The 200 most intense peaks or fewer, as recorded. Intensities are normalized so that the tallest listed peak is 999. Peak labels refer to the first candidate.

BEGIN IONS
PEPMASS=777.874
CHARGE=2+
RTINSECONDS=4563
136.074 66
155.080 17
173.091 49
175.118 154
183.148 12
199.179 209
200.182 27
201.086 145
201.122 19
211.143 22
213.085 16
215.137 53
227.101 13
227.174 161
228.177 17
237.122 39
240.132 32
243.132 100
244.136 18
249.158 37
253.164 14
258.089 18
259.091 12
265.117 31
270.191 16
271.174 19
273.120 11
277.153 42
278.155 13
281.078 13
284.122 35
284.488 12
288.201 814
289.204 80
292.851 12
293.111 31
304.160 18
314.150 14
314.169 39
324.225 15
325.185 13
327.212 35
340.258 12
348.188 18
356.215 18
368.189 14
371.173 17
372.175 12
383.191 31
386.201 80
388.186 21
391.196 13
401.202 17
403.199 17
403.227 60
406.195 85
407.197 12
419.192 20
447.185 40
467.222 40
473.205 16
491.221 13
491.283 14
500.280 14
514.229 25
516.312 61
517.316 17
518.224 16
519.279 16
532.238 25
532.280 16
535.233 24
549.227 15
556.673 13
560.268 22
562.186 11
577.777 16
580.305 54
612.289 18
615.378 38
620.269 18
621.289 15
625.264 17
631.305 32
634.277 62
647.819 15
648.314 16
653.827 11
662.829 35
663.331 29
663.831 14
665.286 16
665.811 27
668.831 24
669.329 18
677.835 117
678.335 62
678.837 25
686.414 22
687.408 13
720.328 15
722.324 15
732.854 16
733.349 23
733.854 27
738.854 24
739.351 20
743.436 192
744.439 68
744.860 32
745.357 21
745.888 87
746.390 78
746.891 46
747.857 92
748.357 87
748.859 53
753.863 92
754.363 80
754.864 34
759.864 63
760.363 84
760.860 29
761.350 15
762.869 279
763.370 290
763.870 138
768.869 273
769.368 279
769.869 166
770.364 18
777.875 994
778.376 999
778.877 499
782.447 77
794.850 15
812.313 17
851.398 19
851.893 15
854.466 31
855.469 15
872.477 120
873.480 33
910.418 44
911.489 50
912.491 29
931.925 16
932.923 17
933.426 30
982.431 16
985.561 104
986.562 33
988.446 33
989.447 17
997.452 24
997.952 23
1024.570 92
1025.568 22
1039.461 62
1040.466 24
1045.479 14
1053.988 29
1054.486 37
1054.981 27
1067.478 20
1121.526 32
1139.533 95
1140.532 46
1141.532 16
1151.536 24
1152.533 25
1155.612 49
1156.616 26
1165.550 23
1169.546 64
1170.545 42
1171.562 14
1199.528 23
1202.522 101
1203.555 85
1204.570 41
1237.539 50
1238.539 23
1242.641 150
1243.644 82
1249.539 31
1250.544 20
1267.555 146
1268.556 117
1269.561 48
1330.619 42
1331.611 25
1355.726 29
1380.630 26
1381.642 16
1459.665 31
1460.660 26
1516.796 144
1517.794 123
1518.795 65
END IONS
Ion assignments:
a2	173.091
y1	175.118
b2	201.086
y2-18	270.191
y2-17	271.174
y2	288.201
y2+i	289.204
b3	314.169
b4-18	383.191
y3-17	386.201
b4	401.202
y3	403.227
b5-18	514.229
y4	516.312
y4+i	517.316
b5	532.238
y10(2+)	577.777
y11-18(2+)	612.289
y5	615.378
y11(2+)	621.289
y12-18(2+)	668.831
y12-18(2+)+i	669.329
y12(2+)	677.835
y12(2+)+i	678.335
y12(2+)+2i	678.837
y6	686.414
y13-18(2+)	733.349
y13-18(2+)+i	733.854
y7	743.436
y7+i	744.439
prec-18(2+)	768.869
prec-18(2+)+i	769.368
prec-18(2+)+2i	769.869
prec-18(2+)+3i	770.364
prec(2+)	777.875
prec(2+)+i	778.376
prec(2+)+2i	778.877
b7	812.313
y8	910.418
b12-18	1249.539
b12-18+i	1250.544
b12	1267.555
b12+i	1268.556
b12+2i	1269.561
b13	1380.630
b13+i	1381.642
Best hit: AEISMLEGAVLDIR + a calcium ion in place of two protons (+37.947 Da) (site open) 90%
Species: Schistosoma japonicum; Observed mass: 1553.733 Da

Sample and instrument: Sample: Mus musculus. Conditions of this sample: material: neutrophils; treatment: fMLP; bait GST-Rac1-G15A; extract: GST-Rac1-G15A pull-down, high-pH reversed-phase fractions. The peptides come from proteins digested with trypsin. Acquisition: HCD on Orbitrap Fusion Lumos.